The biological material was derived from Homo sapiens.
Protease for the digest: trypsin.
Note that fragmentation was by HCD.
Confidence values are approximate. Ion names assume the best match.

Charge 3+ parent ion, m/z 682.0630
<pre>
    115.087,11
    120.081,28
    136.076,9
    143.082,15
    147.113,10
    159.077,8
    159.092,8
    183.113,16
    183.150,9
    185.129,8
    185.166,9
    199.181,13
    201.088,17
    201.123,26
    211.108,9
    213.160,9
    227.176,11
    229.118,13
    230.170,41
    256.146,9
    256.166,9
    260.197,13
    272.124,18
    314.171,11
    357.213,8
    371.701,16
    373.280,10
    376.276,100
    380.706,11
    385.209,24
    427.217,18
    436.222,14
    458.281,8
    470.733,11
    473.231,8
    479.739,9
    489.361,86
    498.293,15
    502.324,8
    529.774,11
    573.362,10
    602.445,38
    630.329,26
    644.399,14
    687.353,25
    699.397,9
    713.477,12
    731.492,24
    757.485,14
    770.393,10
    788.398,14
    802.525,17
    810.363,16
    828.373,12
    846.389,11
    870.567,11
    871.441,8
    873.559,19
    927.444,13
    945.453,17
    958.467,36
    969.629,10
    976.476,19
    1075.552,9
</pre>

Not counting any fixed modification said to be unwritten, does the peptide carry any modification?
Yes, specifically a TMT 6/10/11-plex tag on K18.

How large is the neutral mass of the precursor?
2043.167 Da, where the mass equals 3 times (m/z − 1.00728).

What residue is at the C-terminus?
It is lysine (K).

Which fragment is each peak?
y1	376.276
y2	489.361
y3	602.445
y4	731.492
y5	802.525
y6	873.559
b2	229.118
b9	846.389
b10	945.453
y4-H2O	713.477
y7-NH3	969.629
b2-H2O	211.108
b9-H2O	828.373
b10-H2O	927.444
a2	201.123
int IAA	256.166
int VGD	272.124
int AEL	314.171
int IAAE	385.209
intact tag	230.170

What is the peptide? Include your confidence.
1. EVGDGTTSVVIIAAELLK(tmt): 99%

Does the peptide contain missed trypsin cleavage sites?
Zero.